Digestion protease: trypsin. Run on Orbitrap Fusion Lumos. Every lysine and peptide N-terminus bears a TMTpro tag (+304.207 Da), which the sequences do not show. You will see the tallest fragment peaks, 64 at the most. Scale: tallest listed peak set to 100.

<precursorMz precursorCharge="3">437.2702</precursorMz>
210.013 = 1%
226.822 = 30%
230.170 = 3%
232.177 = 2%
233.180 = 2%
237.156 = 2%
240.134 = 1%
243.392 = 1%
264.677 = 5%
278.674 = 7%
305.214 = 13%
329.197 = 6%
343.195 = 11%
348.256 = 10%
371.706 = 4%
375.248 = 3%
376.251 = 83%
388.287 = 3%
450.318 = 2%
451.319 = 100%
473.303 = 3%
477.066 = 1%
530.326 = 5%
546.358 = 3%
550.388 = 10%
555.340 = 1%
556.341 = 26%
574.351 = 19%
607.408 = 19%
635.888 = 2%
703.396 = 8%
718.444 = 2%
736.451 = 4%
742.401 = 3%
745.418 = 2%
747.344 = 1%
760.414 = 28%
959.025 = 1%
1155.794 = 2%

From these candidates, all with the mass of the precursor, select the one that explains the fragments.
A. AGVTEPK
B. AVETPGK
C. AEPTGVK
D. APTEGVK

D, peptide APTEGVK. Totals of matched b and y ions: 2 for A, 2 for B, 6 for C and 9 for D.

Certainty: very strong
Annotation: [(305.214, "tag ion"), (348.256, "a1"), (376.251, "b1"), (451.319, "y1"), (473.303, "b2"), (546.358, "a3"), (550.388, "y2"), (556.341, "b3-H2O"), (574.351, "b3"), (607.408, "y3"), (703.396, "b4"), (718.444, "y4-H2O"), (736.451, "y4"), (742.401, "b5-H2O"), (760.414, "b5")]